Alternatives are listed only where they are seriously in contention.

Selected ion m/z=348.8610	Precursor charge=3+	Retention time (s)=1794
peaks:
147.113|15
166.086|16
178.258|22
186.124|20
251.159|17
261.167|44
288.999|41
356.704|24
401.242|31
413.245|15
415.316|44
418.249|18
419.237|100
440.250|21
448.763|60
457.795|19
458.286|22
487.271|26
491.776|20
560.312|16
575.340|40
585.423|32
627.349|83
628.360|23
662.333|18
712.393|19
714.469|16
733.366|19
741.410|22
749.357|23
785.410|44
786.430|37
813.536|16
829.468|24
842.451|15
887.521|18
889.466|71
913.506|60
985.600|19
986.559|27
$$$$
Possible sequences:
1. SRTGRHLAF | 99%
PTMs: none
Chemical formula: C45H73N17O12
Calculated mass: 1043.5625 Da
Precursor mass error: -1.2 ppm
Share of listed intensity explained: 45%
Cleavages seen: 6 of 8
From protein: WD repeat-containing protein 46 (WDR46, O15213)
Location: 204-212
Species: Homo sapiens
Neutral mass: 1043.561 Da
Ions assigned: 166.086 (y1), 261.167 (c2), 356.704 (c6^2), 413.245 (c7^2), 419.237 (c4), 440.250 (b8^2), 448.763 (c8^2), 487.271 (y4), 575.340 (c5), 627.349 (z5), 628.360 (z5+H), 712.393 (c6), 785.410 (z7), 786.430 (z7+H)

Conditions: Biological source: Homo sapiens. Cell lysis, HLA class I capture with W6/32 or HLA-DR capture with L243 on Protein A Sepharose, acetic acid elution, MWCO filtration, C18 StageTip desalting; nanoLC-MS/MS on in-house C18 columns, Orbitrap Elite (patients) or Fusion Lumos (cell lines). Experimental condition: clinical group: acute myeloid leukemia; extract: HLA-bound peptides (immunoprecipitation). The peptides went into the measurement without being digested by a protease. These are EThcD spectra.